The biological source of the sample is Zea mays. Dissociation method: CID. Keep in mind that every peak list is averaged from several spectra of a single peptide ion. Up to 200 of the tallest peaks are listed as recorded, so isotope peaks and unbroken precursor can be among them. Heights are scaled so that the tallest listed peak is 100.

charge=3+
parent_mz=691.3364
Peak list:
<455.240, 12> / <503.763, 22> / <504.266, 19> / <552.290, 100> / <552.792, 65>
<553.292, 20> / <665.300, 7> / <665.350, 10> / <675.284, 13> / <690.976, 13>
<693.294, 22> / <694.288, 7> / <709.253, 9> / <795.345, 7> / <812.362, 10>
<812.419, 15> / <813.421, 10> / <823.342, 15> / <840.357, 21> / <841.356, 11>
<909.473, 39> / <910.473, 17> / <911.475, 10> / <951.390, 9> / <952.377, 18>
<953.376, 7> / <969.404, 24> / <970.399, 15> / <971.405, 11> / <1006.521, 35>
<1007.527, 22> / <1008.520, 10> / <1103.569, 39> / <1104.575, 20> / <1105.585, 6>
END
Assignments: y5 (665.350), y6 +F (812.419), y7 +P (909.473), y7(2+) (455.240), y8 +P (1006.521), y8(2+) (503.763), y9 +P (1103.569), y9(2+) (552.290), b6 (693.294), b7 +F (840.357), b8 +E (969.404), b6-H2O (675.284), b7-NH3 (823.342), b8-H2O (951.390), b8-NH3 (952.377), a6 (665.300), a7 (812.362), y8(2+) iso1 (504.266), y9(2+) iso1 (552.792), y9(2+) iso2 (553.292), b6 iso1 (694.288), y6 iso1 (813.421), b7 iso1 (841.356), y7 iso1 (910.473), y7 iso2 (911.475), b8-NH3 iso1 (953.376), b8 iso1 (970.399), b8 iso2 (971.405), y8 iso1 (1007.527), y8 iso2 (1008.520), y9 iso1 (1104.575), y9 iso2 (1105.585)
ID: FLC[+57.0215]GTNFEPPPFETFLR (fairly confident, 90%)
Molecular formula: C98H138N22O26S; Matched intensity: 96%; Backbone bonds with an ion: 7 of 16